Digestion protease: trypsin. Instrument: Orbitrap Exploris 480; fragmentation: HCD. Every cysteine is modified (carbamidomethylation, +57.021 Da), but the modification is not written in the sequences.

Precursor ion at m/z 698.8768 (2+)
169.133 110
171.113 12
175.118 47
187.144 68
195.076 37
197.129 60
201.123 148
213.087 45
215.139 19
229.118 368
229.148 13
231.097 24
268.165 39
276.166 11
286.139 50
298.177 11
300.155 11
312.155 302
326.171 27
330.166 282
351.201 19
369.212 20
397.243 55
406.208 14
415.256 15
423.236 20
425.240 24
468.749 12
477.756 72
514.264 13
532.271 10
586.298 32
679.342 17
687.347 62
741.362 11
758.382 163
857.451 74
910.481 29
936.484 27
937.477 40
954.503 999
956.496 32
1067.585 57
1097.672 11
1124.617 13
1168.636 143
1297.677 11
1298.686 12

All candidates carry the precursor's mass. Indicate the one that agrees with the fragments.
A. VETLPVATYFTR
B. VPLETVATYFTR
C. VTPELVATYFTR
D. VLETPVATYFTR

Candidate A.

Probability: 99%
Assigned peaks: 175.12 is y1 | 276.17 is y2 | 423.24 is y3 | 586.30 is y4 | 687.35 is y5 | 758.38 is y6 | 857.45 is y7 | 954.50 is y8 | 477.76 is y8^2+ | 1067.59 is y9 | 1168.64 is y10 | 1297.68 is y11 | 229.12 is b2 | 330.17 is b3 | 406.21 is y3-NH3 | 741.36 is y6-NH3 | 936.48 is y8-H2O | 937.48 is y8-NH3 | 468.75 is y8-H2O^2+ | 312.16 is b3-H2O | 425.24 is b4-H2O | 201.12 is a2 | 169.13 is int. PV-CO | 171.11 is int. VA | 187.14 is int. TL-CO | 197.13 is int. PV | 213.09 is int. ET-H2O | 215.14 is int. TL | 231.10 is int. ET | 268.17 is int. PVA | 369.21 is int. PVAT | 679.34 is int. PVATYF | 1298.69 is y11 13C